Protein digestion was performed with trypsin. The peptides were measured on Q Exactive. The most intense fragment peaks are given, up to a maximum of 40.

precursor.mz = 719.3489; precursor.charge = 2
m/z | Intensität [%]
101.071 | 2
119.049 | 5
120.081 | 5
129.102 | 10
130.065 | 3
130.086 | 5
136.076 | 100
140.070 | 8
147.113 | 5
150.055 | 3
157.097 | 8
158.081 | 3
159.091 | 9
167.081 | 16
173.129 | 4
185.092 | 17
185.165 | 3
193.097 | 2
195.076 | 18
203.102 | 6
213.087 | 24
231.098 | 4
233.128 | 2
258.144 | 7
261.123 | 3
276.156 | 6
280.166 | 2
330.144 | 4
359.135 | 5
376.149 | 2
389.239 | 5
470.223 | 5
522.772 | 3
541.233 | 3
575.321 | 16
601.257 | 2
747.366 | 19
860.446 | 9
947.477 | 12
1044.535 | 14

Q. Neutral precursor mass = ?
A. Mass (neutral) 1436.683 Da, computed as (m/z − 1.00728) × 2.

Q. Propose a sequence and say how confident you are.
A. ETYPSIGDWLEK (prob. 99%)

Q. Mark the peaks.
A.
- y1-H2O, 129.102
- y1-NH3, 130.086
- Imm-Y, 136.076
- y1, 147.113
- internal-PS-CO, 157.097
- Imm-W, 159.091
- internal-PS-H2O, 167.081
- internal-PS, 185.092
- a2, 203.102
- b2-H2O, 213.087
- b2, 231.098
- internal-YP-CO, 233.128
- y2-H2O, 258.144
- internal-YP, 261.123
- y2, 276.156
- internal-GDW, 359.135
- b3-H2O, 376.149
- y3, 389.239
- internal-PSIGD, 470.223
- y9++, 522.772
- y4, 575.321
- y6, 747.366
- y7, 860.446
- y8, 947.477
- y9, 1044.535

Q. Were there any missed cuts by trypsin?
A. Missed cleavages: none.

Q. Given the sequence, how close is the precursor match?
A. The deviation from the calculated m/z of 719.3485 is +0.6 ppm.

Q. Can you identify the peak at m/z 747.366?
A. m/z 747.366 is labelled y6, which refers to the last 6 residues (GDWLEK), charge 1+.